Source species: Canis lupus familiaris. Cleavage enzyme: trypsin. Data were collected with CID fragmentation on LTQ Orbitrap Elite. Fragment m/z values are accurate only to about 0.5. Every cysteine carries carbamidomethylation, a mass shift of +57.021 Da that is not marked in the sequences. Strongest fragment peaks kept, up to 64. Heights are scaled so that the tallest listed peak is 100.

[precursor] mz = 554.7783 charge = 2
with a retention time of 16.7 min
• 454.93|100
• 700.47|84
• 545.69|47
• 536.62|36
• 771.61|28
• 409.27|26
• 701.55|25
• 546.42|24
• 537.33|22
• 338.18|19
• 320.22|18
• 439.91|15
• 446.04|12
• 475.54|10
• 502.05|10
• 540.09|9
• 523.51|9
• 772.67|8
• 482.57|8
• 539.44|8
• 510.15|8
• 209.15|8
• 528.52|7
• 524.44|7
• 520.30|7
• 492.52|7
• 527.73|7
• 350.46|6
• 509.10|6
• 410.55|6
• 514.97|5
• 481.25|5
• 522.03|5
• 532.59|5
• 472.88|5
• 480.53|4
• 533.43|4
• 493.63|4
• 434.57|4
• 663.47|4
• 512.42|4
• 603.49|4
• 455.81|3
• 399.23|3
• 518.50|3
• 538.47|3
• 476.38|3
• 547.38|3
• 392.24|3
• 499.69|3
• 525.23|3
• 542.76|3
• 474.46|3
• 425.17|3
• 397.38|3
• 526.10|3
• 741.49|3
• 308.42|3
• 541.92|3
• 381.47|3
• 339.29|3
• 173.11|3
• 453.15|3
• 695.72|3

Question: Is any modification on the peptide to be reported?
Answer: Nope.

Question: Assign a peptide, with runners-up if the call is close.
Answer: SIHAPQGQDR (0.99)

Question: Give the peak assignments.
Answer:
* 454.93 = y8++
* 700.47 = y6
* 545.69 = prec-H2O++
* 771.61 = y7
* 409.27 = b4
* 701.55 = y6 13C
* 338.18 = b3
* 320.22 = b3-H2O
* 446.04 = y8-H2O++
* 475.54 = y4
* 772.67 = y7 13C
* 603.49 = y5
* 476.38 = y4 13C

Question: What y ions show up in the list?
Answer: y4, y5, y6, y7 and y8.

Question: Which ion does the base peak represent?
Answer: The identity of the m/z 454.93 peak is y8++: the last 8 residues (HAPQGQDR), charge 2+.

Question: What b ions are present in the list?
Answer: b3 and b4.